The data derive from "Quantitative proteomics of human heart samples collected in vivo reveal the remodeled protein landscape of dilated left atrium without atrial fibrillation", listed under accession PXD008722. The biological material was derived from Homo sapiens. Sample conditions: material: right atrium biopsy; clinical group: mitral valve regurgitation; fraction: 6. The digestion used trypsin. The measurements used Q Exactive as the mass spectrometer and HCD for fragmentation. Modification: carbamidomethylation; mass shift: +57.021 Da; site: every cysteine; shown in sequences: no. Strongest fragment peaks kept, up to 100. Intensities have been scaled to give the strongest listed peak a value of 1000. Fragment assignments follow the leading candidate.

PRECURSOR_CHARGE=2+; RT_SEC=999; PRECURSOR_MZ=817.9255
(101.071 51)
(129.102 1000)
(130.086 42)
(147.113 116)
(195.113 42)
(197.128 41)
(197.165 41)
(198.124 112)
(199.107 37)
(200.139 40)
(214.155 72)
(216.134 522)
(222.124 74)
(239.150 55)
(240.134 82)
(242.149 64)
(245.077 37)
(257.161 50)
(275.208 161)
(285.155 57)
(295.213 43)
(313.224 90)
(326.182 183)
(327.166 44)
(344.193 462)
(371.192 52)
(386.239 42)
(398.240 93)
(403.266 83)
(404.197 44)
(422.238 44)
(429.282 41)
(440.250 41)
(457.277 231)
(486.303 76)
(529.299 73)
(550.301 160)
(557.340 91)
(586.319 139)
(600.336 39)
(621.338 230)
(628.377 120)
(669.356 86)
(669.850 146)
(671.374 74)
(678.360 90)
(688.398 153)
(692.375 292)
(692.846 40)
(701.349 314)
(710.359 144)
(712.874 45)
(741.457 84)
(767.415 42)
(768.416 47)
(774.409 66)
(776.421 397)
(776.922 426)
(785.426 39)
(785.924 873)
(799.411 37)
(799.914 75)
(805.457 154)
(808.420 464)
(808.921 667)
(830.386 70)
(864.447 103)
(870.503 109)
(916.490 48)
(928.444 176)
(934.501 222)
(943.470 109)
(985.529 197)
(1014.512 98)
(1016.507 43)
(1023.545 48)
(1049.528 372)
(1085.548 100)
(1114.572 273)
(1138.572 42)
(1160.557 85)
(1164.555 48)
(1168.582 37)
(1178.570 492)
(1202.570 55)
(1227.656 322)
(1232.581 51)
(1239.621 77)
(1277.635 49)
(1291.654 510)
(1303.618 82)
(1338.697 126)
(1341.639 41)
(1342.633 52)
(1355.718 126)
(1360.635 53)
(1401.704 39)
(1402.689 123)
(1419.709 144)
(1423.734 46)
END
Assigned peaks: 147.113 is y1+, 275.208 is y2+, 403.266 is y3+, 550.301 is y4+, 621.338 is y5+, 692.375 is y6+, 805.457 is y7+, 934.501 is y8+, 1049.528 is y9+, 1178.570 is y10+, 1291.654 is y11+, 1419.709 is y12+, 710.359 is y12++, 774.409 is y13++, 216.134 is b2+, 344.193 is b3+, 457.277 is b4+, 586.319 is b5+, 701.349 is b6+, 830.386 is b7+, 943.470 is b8+, 1014.512 is b9+, 1085.548 is b10+, 1232.581 is b11+, 1360.635 is b12+, 129.102 is y1-H2O+, 130.086 is y1-NH3+, 386.239 is y3-NH3+, 486.303 is y4-CH4SO+, 557.340 is y5-CH4SO+, 628.377 is y6-CH4SO+, 741.457 is y7-CH4SO+, 870.503 is y8-CH4SO+, 916.490 is y8-H2O+, 985.529 is y9-CH4SO+, 1114.572 is y10-CH4SO+, 1160.557 is y10-H2O+, 1227.656 is y11-CH4SO+, 1355.718 is y12-CH4SO+, 1401.704 is y12-H2O+, 1402.689 is y12-NH3+, 678.360 is y12-CH4SO++, 198.124 is b2-H2O+, 199.107 is b2-NH3+, 326.182 is b3-H2O+, 327.166 is b3-NH3+, 440.250 is b4-NH3+, 1168.582 is b11-CH4SO+, 1342.633 is b12-H2O+, 429.282 is a4+, 785.924 is precursor-CH4SO++, 808.921 is precursor-H2O++, 214.155 is int. QL-CO, 242.149 is int. QL, 245.077 is int. ED, 257.161 is int. KQ, 371.192 is int. QLE, 404.197 is int. M(ox)QK, 101.071 is imm(Q)
Call: SKQLEDELAAM(ox)QKK [firm]
Mods: oxidation on M11; Molecular formula: C68H119N19O25S; Calculated monoisotopic mass: 1633.8345 Da; Intensity explained: 74%; Bonds covered: 13 of 13; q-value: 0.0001; Organism: Homo sapiens; Residues whose order the peaks leave open: none